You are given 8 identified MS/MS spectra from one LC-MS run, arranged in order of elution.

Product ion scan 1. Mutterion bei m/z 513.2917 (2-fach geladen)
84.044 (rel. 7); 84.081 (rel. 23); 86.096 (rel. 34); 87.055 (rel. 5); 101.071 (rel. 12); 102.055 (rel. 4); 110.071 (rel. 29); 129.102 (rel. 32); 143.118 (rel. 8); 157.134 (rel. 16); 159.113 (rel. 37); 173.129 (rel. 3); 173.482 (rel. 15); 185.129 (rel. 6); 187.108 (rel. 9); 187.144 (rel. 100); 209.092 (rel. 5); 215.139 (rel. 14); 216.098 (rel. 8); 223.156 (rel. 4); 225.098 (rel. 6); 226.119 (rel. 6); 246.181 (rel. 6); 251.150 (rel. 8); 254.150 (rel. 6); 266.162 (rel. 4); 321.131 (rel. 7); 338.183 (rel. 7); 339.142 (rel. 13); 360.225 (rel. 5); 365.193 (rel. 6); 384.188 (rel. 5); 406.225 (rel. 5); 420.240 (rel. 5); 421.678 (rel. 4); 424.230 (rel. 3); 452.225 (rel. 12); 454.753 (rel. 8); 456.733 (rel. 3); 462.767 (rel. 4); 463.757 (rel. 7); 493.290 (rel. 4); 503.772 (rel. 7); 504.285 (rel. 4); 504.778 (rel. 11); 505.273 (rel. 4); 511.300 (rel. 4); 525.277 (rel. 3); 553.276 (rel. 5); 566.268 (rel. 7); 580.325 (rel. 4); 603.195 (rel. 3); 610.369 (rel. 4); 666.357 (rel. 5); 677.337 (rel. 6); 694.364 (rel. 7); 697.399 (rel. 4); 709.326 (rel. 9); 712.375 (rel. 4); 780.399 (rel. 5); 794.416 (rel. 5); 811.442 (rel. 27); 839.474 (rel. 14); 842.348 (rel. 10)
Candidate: TLNSHLNKV [0.99]
Calculated monoisotopic mass: 1024.5665 Da
Residues whose order the peaks leave open: none
Explained peaks: 84.08 imm. K-NH3, 86.10 imm. L/I, 87.06 imm. N, 110.07 imm. H, 187.14 a2+, 215.14 b2+, 223.16 int HL-CO, 225.10 int SH, 246.18 y2+, 251.15 int HL, 321.13 int NSH-H2O, 338.18 int SHL, 339.14 int NSH, 360.23 y3+, 365.19 int HLN, 406.23 y7++, 452.23 int LNSH, 454.75 b8++, 462.77 y8++, 493.29 int HLNK, 504.29 prec-H2O++, 504.78 prec-NH3++, 525.28 a5+, 553.28 b5+, 610.37 y5+, 666.36 b6+, 697.40 y6+, 780.40 b7+, 794.42 y7-NH3+, 811.44 y7+

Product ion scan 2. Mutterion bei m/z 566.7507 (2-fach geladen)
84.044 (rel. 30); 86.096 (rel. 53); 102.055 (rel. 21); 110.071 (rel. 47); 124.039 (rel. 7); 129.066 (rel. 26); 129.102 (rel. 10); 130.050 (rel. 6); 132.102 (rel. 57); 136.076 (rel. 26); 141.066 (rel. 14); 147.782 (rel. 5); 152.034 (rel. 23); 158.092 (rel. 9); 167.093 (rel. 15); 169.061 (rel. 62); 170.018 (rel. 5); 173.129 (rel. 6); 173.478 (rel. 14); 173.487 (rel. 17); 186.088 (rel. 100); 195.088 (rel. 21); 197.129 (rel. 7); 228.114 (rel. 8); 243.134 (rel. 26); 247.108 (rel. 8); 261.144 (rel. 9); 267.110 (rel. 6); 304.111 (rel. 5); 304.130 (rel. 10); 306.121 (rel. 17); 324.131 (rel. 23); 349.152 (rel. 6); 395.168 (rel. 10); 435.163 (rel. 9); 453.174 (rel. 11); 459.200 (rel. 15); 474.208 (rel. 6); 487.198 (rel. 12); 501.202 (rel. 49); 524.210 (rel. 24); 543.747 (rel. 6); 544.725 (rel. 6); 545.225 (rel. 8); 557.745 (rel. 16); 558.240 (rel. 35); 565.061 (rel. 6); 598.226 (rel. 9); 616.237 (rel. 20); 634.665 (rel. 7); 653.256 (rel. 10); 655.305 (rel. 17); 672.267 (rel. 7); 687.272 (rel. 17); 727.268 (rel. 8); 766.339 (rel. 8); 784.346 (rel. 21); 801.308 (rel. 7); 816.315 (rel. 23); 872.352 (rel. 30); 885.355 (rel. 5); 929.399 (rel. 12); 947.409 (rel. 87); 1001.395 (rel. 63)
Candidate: GQYEGHEAEL [0.99]
Calculated monoisotopic mass: 1131.4833 Da
Residues whose order the peaks leave open: G1-Q2, G5-H6
Explained peaks: 84.04 imm. E-H2O, 86.10 imm. L/I, 102.06 imm. E, 110.07 imm. H, 132.10 y1+, 136.08 imm. Y, 158.09 a2+, 167.09 int GH-CO, 169.06 b2-NH3+, 186.09 b2+, 195.09 int GH, 243.13 y2-H2O+, 261.14 y2+, 267.11 int HE, 306.12 int EGH-H2O, 324.13 int EGH, 349.15 b3+, 395.17 int GHEA, 453.17 int EGHE, 474.21 y8++, 501.20 b9++, 557.75 prec-H2O++, 558.24 prec-NH3++, 655.31 y6+, 672.27 b6+, 766.34 y7-H2O+, 784.35 y7+, 801.31 b7+, 872.35 b8+, 929.40 y8-H2O+, 947.41 y8+, 1001.40 b9+

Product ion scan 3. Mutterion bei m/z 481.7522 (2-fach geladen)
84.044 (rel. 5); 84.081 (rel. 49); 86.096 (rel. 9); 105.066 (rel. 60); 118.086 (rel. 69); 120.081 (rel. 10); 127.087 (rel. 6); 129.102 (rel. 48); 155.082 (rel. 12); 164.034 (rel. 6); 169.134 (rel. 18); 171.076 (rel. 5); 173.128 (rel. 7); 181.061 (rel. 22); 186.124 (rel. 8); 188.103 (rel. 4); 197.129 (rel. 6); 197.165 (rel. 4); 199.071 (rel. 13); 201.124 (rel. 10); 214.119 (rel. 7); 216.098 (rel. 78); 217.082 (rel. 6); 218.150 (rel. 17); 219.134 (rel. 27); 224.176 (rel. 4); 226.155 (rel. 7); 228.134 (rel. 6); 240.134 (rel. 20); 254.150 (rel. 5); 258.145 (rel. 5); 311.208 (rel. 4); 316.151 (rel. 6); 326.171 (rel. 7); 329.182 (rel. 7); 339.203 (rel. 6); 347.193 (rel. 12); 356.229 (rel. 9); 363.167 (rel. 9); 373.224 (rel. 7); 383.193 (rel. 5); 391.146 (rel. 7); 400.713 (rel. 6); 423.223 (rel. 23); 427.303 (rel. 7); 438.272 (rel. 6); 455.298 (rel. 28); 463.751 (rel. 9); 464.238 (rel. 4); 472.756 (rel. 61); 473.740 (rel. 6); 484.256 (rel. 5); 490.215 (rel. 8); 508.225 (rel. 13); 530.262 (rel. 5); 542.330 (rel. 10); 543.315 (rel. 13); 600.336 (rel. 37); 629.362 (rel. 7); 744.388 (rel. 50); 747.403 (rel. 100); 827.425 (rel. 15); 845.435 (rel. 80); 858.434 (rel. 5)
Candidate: SQFGPVEKA [0.99]
Calculated monoisotopic mass: 961.4869 Da
Residues whose order the peaks leave open: S1-Q2, P5-V6, K8-A9
Explained peaks: 84.04 imm. E-H2O, 84.08 imm. K-NH3, 120.08 imm. F, 188.10 a2+, 199.07 b2-NH3+, 201.12 y2-NH3+, 216.10 b2+, 218.15 y2+, 254.15 int GPV, 326.17 int PVE, 329.18 y3-H2O+, 347.19 y3+, 363.17 b3+, 383.19 int GPVE, 543.32 y5+, 600.34 y6+, 747.40 y7+, 858.43 y8-NH3+
Looks chimeric with: KLNVSSDTV (2+, m/z 481.76): 118.09 y1+, 219.13 y2+, 356.23 b3+, 455.30 b4+, 508.23 y5+, 542.33 b5+, 629.36 b6+, 744.39 b7+, 845.44 b8+

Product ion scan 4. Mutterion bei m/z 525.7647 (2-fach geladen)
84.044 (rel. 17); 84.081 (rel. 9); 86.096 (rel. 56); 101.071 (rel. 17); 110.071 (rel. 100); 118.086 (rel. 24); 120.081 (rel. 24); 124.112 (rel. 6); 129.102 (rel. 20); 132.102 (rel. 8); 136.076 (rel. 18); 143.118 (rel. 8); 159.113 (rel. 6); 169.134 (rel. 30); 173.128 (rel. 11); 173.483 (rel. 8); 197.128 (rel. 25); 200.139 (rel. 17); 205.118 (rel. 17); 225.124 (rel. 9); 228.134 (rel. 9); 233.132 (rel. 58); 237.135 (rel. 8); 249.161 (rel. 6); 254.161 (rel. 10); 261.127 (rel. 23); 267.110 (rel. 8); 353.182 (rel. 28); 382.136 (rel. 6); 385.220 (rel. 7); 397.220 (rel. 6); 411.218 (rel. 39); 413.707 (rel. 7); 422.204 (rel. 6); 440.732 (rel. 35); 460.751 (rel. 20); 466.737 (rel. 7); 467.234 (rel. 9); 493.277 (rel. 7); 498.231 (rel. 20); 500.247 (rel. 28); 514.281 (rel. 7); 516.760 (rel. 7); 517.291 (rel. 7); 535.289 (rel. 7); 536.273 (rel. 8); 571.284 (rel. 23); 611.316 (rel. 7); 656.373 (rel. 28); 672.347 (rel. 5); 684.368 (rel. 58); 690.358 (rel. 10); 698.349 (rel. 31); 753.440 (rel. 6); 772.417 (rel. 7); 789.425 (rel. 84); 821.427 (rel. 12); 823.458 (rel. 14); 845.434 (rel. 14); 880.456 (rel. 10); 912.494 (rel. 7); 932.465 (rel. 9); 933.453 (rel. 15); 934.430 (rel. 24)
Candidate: [Gln->pyro-Glu]-QLQSIHENV [0.99]
Calculated monoisotopic mass: 1049.5142 Da
Residues whose order the peaks leave open: Q1-L2, E7-N8
Explained peaks: 84.04 a1+, 86.10 imm. L/I, 101.07 imm. Q, 110.07 imm. H, 118.09 y1+, 197.13 a2+, 225.12 b2+, 353.18 b3+, 413.71 y7++, 422.20 b4-H2O+, 498.23 y4+, 516.76 prec-H2O++, 535.29 b5-H2O+, 536.27 b5-NH3+, 611.32 y5+, 672.35 b6-H2O+, 690.36 b6+, 698.35 y6+
Looks chimeric with: RLDDAIHVL (2+, m/z 526.30): 132.10 y1+, 385.22 b3+, 500.25 b4+, 571.28 b5+, 684.37 b6+, 821.43 b7+

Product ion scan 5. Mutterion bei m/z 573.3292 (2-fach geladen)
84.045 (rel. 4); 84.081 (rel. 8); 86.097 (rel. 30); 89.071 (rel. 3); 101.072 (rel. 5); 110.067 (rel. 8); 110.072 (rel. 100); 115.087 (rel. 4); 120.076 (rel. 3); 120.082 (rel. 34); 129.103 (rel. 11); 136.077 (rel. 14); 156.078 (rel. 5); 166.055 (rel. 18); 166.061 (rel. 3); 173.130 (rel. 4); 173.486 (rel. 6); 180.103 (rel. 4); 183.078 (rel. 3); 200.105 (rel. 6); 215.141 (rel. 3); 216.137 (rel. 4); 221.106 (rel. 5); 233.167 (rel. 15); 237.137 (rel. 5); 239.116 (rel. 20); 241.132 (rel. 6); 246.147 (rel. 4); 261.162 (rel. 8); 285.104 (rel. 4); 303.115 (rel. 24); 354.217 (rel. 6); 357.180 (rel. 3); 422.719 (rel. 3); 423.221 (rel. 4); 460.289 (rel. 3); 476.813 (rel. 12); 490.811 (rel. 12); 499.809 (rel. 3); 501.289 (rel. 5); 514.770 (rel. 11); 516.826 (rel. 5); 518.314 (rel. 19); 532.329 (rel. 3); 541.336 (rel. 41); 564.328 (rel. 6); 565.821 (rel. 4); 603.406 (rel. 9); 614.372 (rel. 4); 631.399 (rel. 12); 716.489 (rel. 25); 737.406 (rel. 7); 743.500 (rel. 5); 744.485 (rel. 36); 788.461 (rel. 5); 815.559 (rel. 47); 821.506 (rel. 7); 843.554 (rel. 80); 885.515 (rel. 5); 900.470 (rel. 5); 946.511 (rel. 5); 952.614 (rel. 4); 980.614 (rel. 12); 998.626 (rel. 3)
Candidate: FLTRLLVHM[Oxidation] [0.99]
Calculated monoisotopic mass: 1144.6427 Da
Residues whose order the peaks leave open: F1-L2, T3-R4
Explained peaks: 86.10 imm. L/I, 110.07 imm. H, 120.08 imm. F, 166.06 y1+, 215.14 int LT, 233.17 a2+, 237.14 int VH, 239.12 y2-CH4SO+, 261.16 b2+, 285.10 y2-H2O+, 303.12 y2+, 490.81 b8++, 501.29 b4-NH3+, 518.31 b4+, 541.34 prec-CH4SO++, 564.33 prec-H2O++, 603.41 a5+, 614.37 b5-NH3+, 631.40 b5+, 716.49 a6+, 744.49 b6+, 815.56 a7+, 821.51 y7-CH4SO+, 843.55 b7+, 885.52 y7+, 952.61 a8+, 980.61 b8+

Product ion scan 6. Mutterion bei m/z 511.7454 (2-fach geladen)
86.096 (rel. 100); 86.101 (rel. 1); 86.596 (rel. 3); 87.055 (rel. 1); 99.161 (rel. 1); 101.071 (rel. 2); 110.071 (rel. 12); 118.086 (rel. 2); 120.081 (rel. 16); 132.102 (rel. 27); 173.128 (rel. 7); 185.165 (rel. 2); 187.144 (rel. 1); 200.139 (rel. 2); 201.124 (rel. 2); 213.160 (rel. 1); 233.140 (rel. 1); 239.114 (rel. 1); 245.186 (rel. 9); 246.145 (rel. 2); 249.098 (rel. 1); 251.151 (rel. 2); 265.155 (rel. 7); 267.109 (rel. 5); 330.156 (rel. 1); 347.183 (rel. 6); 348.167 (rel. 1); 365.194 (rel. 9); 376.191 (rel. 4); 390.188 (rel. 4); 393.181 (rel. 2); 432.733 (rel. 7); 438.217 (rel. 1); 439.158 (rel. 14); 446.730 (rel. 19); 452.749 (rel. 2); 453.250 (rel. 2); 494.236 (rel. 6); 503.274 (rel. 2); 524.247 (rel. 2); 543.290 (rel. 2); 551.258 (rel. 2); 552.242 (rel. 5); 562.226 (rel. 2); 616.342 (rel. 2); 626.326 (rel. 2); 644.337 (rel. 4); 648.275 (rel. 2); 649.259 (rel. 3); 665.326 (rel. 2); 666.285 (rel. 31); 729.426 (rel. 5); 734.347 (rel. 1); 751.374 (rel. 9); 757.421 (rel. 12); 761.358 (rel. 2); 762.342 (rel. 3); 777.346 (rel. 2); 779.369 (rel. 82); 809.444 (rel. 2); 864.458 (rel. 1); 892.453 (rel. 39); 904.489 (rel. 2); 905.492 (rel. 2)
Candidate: SLQDSVM[Oxidation]NL [0.98]
Calculated monoisotopic mass: 1021.4750 Da
Residues whose order the peaks leave open: S1-L2, Q3-V6
Explained peaks: 86.10 imm. L/I, 87.06 imm. N, 101.07 imm. Q, 132.10 y1+, 173.13 a2+, 201.12 b2+, 246.15 y2+, 393.18 y3+, 777.35 b7+

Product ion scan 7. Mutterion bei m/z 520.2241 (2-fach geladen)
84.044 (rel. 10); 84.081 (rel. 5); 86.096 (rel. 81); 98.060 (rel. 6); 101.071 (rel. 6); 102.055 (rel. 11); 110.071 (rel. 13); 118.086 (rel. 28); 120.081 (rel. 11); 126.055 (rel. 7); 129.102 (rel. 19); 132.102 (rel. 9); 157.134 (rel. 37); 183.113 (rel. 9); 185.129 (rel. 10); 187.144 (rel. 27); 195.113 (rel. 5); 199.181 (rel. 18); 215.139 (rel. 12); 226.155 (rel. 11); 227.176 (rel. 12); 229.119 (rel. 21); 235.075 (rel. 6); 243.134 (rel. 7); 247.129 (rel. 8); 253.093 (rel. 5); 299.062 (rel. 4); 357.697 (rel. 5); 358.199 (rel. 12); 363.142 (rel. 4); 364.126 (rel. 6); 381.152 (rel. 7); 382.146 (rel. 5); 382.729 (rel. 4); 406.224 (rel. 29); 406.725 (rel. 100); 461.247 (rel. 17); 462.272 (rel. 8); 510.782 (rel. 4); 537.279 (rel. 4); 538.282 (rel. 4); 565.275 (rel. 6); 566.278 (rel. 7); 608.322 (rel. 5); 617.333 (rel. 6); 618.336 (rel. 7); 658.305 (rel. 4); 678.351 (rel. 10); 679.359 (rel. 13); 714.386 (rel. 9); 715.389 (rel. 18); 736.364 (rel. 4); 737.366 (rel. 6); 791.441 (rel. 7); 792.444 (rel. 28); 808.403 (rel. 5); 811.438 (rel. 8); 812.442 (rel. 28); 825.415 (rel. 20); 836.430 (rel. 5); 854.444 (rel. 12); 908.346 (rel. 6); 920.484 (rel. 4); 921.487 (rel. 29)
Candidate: SM[Oxidation]FPGENEL [0.90]
Calculated monoisotopic mass: 1038.4328 Da
Residues whose order the peaks leave open: S1-M2, P4-E8
Explained peaks: 84.04 imm. E-H2O, 86.10 imm. L/I, 102.06 imm. E, 120.08 imm. F, 132.10 y1+, 235.08 b2+, 243.13 y2-H2O+, 382.15 b3+, 658.31 y6+, 908.35 b8+

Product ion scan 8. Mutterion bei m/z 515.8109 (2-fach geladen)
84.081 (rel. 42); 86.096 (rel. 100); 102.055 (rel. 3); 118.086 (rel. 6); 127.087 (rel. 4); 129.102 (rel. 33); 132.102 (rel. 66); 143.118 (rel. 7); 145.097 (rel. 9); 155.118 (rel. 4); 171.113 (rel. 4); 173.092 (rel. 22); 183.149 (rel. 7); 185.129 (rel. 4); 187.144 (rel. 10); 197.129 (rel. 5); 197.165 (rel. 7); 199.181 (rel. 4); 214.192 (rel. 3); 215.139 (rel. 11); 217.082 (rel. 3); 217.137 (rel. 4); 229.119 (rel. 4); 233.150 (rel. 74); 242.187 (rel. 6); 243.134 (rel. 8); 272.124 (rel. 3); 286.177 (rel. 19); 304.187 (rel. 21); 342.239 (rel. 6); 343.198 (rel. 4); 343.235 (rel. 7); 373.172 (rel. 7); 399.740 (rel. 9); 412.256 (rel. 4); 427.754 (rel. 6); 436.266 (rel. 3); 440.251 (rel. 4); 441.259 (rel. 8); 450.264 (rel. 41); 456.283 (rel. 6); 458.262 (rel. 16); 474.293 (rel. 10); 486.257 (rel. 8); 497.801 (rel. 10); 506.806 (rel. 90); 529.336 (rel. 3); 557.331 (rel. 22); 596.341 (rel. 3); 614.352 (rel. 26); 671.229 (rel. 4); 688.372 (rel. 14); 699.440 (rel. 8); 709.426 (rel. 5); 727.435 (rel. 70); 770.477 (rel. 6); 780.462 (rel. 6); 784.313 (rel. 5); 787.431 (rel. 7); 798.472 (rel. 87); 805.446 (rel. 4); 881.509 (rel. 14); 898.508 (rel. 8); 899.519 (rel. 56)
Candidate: KLTDVGIATL [0.99]
Calculated monoisotopic mass: 1029.6070 Da
Residues whose order the peaks leave open: K1-L2
Explained peaks: 84.08 imm. K-NH3, 86.10 imm. L/I, 132.10 y1+, 143.12 int GI-CO, 145.10 int AT-CO, 171.11 int GI, 173.09 int AT, 185.13 int IA, 214.19 a2+, 215.14 y2-H2O+, 217.08 int TD, 233.15 y2+, 242.19 b2+, 272.12 int DVG, 286.18 y3-H2O+, 304.19 y3+, 343.20 int GIAT, 343.24 b3+, 373.17 int TDVG, 399.74 b8++, 440.25 b4-H2O+, 441.26 b9-H2O++, 450.26 b9++, 456.28 y5-H2O+, 458.26 b4+, 474.29 y5+, 506.81 prec-H2O++, 529.34 a5+, 557.33 b5+, 596.34 b6-H2O+, 614.35 b6+, 699.44 a7+, 709.43 b7-H2O+, 727.44 b7+, 770.48 a8+, 780.46 b8-H2O+, 798.47 b8+, 881.51 b9-H2O+, 899.52 b9+

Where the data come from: The sample comes from Homo sapiens. Experimental condition: run type: fraction series; strain: SK-N-MC expressing HLA-A*02:01; material: cells; health: Ewing sarcoma; treatment: interferon gamma; dose: 100 IU/mL; time: 24 h; extract: HLA class I peptides (bb7.2 immunoprecipitation); fraction: 2. Enzyme: none (no digestion step). Instrument: Orbitrap Fusion; fragmentation: HCD.